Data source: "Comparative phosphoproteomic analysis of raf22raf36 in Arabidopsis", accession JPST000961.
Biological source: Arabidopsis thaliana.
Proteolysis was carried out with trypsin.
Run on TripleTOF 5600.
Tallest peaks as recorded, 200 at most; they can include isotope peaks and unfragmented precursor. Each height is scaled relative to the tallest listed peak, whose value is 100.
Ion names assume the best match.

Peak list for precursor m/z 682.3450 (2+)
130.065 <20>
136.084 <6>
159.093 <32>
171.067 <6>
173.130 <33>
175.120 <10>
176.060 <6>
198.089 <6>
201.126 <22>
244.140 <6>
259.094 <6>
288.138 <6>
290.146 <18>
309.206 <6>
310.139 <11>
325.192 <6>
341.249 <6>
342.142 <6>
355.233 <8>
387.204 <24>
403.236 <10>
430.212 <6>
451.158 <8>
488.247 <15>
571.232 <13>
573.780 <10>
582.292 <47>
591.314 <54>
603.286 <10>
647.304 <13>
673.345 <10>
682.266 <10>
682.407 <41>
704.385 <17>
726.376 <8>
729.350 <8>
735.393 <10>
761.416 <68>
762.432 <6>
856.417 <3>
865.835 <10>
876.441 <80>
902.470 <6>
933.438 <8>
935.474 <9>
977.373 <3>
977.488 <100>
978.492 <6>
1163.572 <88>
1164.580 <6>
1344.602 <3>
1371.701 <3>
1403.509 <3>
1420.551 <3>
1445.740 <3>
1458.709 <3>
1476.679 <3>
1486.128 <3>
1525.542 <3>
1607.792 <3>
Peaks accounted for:
y(1): 175.12
y(2): 290.15
y(3): 387.20
y(4): 488.25
b(4): 355.23
b(7): 761.42
b(8): 876.44
b(9): 977.49
b(8)-NH3++: 430.21
prec-H2O++: 673.35
b(9) M+1: 978.49
ID: ALAVYDKDTPDR (confidence 0.45)